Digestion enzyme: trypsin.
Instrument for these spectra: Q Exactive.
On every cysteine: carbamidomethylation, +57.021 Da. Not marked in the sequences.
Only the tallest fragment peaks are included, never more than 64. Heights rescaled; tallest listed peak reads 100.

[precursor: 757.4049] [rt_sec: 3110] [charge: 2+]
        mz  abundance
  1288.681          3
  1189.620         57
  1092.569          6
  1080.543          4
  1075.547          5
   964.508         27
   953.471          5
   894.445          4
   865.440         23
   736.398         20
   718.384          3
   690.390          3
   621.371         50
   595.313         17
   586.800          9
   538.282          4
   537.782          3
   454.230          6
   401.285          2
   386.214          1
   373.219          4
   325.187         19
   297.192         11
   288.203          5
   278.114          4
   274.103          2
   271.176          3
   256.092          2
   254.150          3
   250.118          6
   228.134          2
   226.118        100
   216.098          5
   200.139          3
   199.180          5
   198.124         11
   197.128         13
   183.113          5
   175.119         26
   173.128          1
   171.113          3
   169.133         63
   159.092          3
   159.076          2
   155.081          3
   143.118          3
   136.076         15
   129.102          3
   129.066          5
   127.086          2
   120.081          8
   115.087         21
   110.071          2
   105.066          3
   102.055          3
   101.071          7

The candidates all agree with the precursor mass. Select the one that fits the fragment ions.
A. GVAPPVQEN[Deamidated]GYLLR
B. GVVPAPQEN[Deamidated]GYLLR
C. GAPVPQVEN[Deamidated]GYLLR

It is C, GAPVPQVEN[Deamidated]GYLLR. For the b and y ions, the match counts are 11 for A, 6 for B and 14 for C.

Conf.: 99%
Fragment assignments:
| m/z | ion |
|---|---|
| 175.119 | y1 |
| 288.203 | y2 |
| 401.285 | y3 |
| 621.371 | y5 |
| 736.398 | y6 |
| 865.440 | y7 |
| 964.508 | y8 |
| 1092.569 | y9 |
| 1189.620 | y10 |
| 595.313 | y10++ |
| 1288.681 | y11 |
| 129.066 | b2 |
| 226.118 | b3 |
| 325.187 | b4 |
| 271.176 | y2-NH3 |
| 1075.547 | y9-NH3 |
| 537.782 | y9-H2O++ |
| 586.800 | y10-NH3++ |
| 101.071 | a2 |
| 198.124 | a3 |
| 297.192 | a4 |
| 169.133 | internal-PV-CO |
| 197.128 | internal-PV |
| 200.139 | internal-QV-CO |
| 228.134 | internal-QV |
| 454.230 | internal-PQVE |
| 102.055 | immonium E |
| 136.076 | immonium Y |
| 538.282 | y9-H2O++ isotope |